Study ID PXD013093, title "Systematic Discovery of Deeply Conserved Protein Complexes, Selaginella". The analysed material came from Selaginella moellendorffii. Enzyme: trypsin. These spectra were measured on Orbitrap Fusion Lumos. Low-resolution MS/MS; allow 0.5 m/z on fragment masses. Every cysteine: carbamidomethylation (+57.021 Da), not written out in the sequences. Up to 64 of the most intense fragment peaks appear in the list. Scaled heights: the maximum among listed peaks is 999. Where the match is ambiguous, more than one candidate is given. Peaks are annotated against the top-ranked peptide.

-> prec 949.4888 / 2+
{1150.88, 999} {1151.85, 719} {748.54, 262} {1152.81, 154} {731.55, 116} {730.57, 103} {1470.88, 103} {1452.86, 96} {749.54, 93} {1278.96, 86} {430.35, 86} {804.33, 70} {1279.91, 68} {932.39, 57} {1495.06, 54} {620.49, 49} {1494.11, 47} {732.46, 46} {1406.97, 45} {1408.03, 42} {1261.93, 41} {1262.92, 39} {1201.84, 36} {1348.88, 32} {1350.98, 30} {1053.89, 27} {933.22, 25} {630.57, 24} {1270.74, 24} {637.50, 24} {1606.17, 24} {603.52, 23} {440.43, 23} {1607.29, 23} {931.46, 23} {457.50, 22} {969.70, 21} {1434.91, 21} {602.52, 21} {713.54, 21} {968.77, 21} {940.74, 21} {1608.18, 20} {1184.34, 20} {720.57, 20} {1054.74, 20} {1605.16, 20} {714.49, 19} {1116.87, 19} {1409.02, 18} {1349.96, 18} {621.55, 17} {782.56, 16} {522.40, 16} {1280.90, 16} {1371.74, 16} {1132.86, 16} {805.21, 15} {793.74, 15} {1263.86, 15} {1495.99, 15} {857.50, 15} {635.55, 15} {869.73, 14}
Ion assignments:
ion	m/z
b6-H2O	602.52
b6-NH3	603.52
b6	620.49
b6 isotope	621.55
y5	635.55
a7	720.57
b7-H2O	730.57
b7-NH3	731.55
b7-NH3 isotope	732.46
b7	748.54
b7 isotope	749.54
y15^2	804.33
y7	869.73
precursor-H2O^2	940.74
y9	1053.89
y9 isotope	1054.74
y10-H2O	1132.86
y10	1150.88
y10 isotope	1151.85
y11-NH3	1261.93
y11-NH3 isotope	1262.92
y11	1278.96
y11 isotope	1279.91
a13	1348.88
y13	1406.97
y13 isotope	1408.03
y14	1494.11
y14 isotope	1495.06
Peptide call: YQLSGAQPPSSFIEVFK - high, 99%
Modified residues: none
Precursor error: +0.5 ppm
Intensity explained: 73%
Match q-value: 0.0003
Organism: Selaginella moellendorffii
Measured neutral mass: 1896.963 Da
Residues whose order the peaks leave open: Y1-Q2, G5-A6, P9-S10, S11-F12, I13-K17